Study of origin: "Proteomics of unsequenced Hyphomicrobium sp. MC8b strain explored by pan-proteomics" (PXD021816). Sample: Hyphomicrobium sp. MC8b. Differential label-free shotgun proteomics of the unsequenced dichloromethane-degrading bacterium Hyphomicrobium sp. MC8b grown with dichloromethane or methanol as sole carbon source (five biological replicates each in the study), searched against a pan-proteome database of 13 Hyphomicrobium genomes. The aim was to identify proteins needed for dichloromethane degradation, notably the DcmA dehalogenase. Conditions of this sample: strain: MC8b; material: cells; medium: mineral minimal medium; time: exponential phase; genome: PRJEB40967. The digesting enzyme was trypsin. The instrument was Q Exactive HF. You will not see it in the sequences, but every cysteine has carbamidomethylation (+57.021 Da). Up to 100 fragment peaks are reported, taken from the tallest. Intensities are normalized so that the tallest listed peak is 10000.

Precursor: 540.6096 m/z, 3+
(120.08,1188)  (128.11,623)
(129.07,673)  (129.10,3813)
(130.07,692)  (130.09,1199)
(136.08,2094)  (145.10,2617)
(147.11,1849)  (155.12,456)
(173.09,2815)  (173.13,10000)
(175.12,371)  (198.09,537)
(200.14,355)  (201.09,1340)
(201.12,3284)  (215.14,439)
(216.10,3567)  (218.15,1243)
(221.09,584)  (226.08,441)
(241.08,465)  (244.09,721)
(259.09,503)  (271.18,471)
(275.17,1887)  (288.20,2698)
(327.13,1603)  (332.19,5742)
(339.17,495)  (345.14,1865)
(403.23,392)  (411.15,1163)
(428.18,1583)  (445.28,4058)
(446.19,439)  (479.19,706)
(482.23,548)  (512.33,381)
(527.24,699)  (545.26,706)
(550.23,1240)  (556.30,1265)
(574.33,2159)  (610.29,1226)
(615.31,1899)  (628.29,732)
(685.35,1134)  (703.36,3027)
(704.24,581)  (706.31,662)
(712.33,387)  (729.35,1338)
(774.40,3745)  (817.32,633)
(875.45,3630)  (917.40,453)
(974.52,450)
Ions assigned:
129.07 → internal-GA
129.10 → y1-H2O
130.09 → y1-NH3
145.10 → internal-TA-CO
147.11 → y1
173.09 → internal-TA
173.13 → a2
198.09 → internal-TN-H2O
200.14 → y2-H2O
201.09 → internal-AE
201.12 → b2
216.10 → internal-TN
218.15 → y2
226.08 → internal-NE-H2O
241.08 → internal-EE-H2O
244.09 → internal-NE
259.09 → internal-EE
275.17 → y3
327.13 → internal-TNE-H2O
332.19 → y4
345.14 → internal-TNE
445.28 → y5
446.19 → internal-TNET
527.24 → b5-H2O
545.26 → b5
556.30 → y6-H2O
574.33 → y6
628.29 → b6-H2O
685.35 → y7-H2O
703.36 → y7
774.40 → y8
875.45 → y9
974.52 → y10
Peptide call: TVTNETVTAEELGGAK, very high
Modifications: none; Molecular formula: C67H114N18O28; Error: +1.2 ppm; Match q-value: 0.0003; Source protein: Propionyl-CoA carboxylase beta chain (HYPDE_29748, N0B2A1); Position in protein: 200-215; Order taken from the database: T1-V2, T3-E5